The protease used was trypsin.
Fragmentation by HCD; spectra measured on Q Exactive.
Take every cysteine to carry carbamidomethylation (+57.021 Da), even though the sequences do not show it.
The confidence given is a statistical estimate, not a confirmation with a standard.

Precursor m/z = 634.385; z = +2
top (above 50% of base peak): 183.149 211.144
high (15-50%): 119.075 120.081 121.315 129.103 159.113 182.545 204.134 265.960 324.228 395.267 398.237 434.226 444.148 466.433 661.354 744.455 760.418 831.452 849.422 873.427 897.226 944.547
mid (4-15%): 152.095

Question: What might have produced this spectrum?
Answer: LPIIAVGGITEGK 0.99

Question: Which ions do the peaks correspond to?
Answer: 129.103 is y1-H2O, 183.149 is a2, 204.134 is y2, 211.144 is b2, 324.228 is b3, 395.267 is int PIIA, 434.226 is y4, 661.354 is y7, 760.418 is y8, 831.452 is y9, 944.547 is y10

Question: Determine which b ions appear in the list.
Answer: b2 and b3.

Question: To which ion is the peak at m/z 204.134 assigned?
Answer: The m/z 204.134 peak is y2, meaning the last 2 residues (GK), charge 1+.